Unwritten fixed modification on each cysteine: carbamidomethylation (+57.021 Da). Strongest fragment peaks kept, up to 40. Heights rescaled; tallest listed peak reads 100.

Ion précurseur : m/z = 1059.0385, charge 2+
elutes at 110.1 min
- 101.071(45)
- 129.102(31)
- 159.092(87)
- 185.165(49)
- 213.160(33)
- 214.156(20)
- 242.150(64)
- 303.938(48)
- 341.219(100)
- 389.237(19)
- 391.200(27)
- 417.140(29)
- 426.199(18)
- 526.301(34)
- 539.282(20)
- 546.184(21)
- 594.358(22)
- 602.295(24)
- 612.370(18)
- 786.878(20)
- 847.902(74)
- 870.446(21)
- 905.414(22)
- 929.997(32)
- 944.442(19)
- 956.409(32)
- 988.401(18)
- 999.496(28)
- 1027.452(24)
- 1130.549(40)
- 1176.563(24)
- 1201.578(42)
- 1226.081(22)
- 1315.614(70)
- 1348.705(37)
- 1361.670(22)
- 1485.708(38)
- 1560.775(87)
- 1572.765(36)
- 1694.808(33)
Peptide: LQESVPDPELIDLIYCGR [low]
Observed mass: 2116.062 Da
Ion assignments:
ion	m/z
imm(Q)	101.071
a2+	214.156
b2+	242.150
b5-H2O+	539.282
y11+	1348.705
y13+	1560.775
Probable co-eluting peptide: DDWESGLNAMECALHLEK (2+), giving y3+ 389.237, b3+ 417.140, y4+ 526.301, b4+ 546.184, y7+ 870.446, b9+ 988.401, y8+ 999.496, y10+ 1201.578, y11+ 1315.614

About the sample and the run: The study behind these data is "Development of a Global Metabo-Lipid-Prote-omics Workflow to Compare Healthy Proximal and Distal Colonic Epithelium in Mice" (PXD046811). The sample was obtained from Mus musculus. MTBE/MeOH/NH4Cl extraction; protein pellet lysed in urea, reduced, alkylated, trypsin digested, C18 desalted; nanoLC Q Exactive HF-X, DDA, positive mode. Conditions of this sample: genotype: wild type; health: healthy. The digestion used trypsin. Spectra from Q Exactive HF-X, fragmentation method HCD.